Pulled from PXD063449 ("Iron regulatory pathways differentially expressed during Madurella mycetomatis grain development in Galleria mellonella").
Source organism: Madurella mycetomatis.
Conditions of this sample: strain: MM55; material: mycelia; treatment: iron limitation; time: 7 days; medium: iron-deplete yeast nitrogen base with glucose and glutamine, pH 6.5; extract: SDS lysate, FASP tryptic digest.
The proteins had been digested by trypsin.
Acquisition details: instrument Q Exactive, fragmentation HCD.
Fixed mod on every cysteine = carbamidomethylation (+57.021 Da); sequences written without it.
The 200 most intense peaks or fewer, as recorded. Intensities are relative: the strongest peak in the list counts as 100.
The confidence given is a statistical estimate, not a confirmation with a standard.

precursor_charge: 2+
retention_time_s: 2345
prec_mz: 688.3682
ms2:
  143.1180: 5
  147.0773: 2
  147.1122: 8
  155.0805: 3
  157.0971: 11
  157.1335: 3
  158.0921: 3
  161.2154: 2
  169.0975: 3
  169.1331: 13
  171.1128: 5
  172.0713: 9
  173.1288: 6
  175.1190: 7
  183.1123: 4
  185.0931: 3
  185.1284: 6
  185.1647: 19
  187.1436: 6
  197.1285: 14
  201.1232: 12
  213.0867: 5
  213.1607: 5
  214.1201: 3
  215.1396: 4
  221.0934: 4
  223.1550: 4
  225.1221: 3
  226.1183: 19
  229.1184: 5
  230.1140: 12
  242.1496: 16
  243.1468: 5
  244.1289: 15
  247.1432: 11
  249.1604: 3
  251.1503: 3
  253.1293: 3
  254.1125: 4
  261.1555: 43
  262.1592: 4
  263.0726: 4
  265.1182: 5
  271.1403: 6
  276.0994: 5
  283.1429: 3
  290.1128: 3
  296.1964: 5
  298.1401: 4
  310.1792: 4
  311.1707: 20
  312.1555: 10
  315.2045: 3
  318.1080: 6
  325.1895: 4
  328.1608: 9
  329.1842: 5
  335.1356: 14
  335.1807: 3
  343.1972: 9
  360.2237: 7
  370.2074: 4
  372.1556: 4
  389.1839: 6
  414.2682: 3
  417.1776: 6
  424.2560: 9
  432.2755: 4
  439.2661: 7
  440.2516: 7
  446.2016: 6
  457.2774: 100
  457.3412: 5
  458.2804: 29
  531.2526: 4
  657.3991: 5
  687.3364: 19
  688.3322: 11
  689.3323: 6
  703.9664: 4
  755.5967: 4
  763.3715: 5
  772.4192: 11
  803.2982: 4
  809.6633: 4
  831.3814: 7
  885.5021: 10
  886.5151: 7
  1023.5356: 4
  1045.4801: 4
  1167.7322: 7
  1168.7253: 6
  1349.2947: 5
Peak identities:
147.1122: y1+ +K
261.1555: y2+ +N
360.2237: y3+ +V
457.2774: y4+ +P
657.3991: y6+ +TV
772.4192: y7+ +D
885.5021: y8+ +L
157.0971: b2+ +GV
271.1403: b3+ +N
328.1608: b4+ +G
244.1289: y2-NH3+
343.1972: y3-NH3+
439.2661: y4-H2O+
440.2516: y4-NH3+
253.1293: b3-H2O+
254.1125: b3-NH3+
243.1468: a3+
296.1964: int VPV
311.1707: int PVN
335.1356: int NGY
262.1592: y2+ 13C
458.2804: y4+ 13C
Putative IDs:
1) GVNGYLDTVPVNK, probability 90%
Elemental formula: C61H98N16O20 | Monoisotopic mass: 1374.7143 Da | Precursor error: +5.5 ppm | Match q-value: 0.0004 | Protein's organism: Madurella mycetomatis | Observed mass: 1374.722 Da